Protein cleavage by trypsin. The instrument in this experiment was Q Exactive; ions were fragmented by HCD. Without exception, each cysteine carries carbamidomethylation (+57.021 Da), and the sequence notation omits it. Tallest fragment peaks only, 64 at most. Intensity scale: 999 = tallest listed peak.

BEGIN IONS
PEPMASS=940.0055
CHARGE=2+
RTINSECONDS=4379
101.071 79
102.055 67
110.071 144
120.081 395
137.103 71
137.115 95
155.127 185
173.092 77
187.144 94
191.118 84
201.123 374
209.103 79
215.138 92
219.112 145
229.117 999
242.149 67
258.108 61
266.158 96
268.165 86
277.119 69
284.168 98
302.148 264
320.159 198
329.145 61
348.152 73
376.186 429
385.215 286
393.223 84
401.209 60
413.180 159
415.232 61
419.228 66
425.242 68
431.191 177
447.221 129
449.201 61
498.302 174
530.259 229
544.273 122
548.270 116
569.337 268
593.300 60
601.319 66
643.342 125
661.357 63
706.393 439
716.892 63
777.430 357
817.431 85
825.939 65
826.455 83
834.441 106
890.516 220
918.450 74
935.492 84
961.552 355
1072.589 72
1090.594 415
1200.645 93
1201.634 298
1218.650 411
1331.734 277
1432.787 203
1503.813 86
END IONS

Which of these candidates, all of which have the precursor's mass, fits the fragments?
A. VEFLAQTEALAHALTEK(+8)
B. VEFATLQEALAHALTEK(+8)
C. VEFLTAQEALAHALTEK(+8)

VEFATLQEALAHALTEK(+8), listed as B.

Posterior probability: 0.99
Annotated peaks: 229.117 b2 | 706.393 y6 | 376.186 b3 | 1090.594 y10 | 1218.650 y11 | 120.081 imm F | 201.123 a2 | 777.430 y7 | 961.552 y9 | 1201.634 y11-NH3 | 385.215 y3 | 1331.734 y12 | 569.337 y5 | 302.148 internal-FAT-H2O | 530.259 b5-H2O | 890.516 y8 | 1432.787 y13 | 320.159 internal-FAT | 155.127 y1 | 498.302 y4 | 219.112 internal-FA | 110.071 imm H | 447.221 b4 | 643.342 b6-H2O | 548.270 b5 | 284.168 y2 | 266.158 y2-H2O | 137.115 y1-H2O | 187.144 internal-TL-CO | 1200.645 y11-H2O | 215.138 internal-TL | 1503.813 y14 | 817.431 y15-NH3²⁺ | 393.223 internal-ALAH | 191.118 internal-FA-CO | 101.071 imm Q | 209.103 internal-AH | 173.092 internal-AT | 918.450 b8 | 348.152 internal-EFA | 1072.589 y10-H2O | 277.119 internal-EF | 102.055 imm E | 242.149 internal-LQ | 601.319 y11-NH3²⁺ | 419.228 a4 | 825.939 y15²⁺ | 716.892 y13²⁺ | 661.357 b6 | 449.201 internal-EFAT | 329.145 internal-QEA | 258.108 internal-QE